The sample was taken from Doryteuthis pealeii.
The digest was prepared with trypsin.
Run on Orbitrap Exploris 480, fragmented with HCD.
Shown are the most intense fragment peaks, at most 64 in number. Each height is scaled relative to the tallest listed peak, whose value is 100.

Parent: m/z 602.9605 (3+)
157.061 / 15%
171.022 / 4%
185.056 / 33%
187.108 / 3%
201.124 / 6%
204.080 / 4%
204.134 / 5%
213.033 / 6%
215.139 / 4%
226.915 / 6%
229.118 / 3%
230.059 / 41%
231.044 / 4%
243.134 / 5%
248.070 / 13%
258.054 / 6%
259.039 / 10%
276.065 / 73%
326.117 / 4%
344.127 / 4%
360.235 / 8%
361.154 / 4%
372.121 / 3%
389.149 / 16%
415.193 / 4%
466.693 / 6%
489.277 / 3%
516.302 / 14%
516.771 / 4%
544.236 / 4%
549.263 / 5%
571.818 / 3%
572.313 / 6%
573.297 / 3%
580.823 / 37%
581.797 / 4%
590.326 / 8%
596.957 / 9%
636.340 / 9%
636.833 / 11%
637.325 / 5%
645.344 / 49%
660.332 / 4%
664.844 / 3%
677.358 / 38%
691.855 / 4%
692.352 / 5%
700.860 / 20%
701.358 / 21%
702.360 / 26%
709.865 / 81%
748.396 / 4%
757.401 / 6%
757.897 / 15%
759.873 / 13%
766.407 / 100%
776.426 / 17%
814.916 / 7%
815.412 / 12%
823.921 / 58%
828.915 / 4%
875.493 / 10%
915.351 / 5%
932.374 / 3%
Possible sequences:
* C(+57.02)DLEEERVVSTERGK - 99%
Molecular formula: C72H123N23O29S; Calculated mass: 1805.8578 Da; Mass error: +1.0 ppm; Explained intensity: 77%; Cleavages seen: 13 of 14; Residues whose order the peaks leave open: G14-K15
Fragment matches: 766.41 (y13^2+) | 709.87 (y12^2+) | 276.07 (b2) | 823.92 (y14^2+) | 645.34 (y11^2+) | 677.36 (y6) | 580.82 (y10^2+) | 701.36 (y12-17^2+) | 700.86 (y12-18^2+) | 776.43 (y7) | 389.15 (b3) | 757.90 (y13-17^2+) | 516.30 (y9^2+) | 248.07 (a2) | 815.41 (y14-17^2+) | 636.83 (y11-17^2+) | 875.49 (y8) | 596.96 (p-18^3+) | 636.34 (y11-18^2+) | 590.33 (y5) | 360.24 (y3) | 814.92 (y14-18^2+) | 572.31 (y5-18) | 201.12 (int(DL-28)) | 466.69 (b7^2+) | 757.40 (y13-18^2+) | 258.05 (b2-18) | 243.13 (int(LE)) | 204.13 (y2) | 915.35 (b7-17) | 415.19 (int(EER)) | 215.14 (int(LE-28)) | 544.24 (int(EEER)) | 361.15 (a3) | 660.33 (y6-17) | 571.82 (y10-18^2+) | 489.28 (y4) | 573.30 (y5-17) | 187.11 (y2-17) | 932.37 (b7) | 229.12 (int(DL))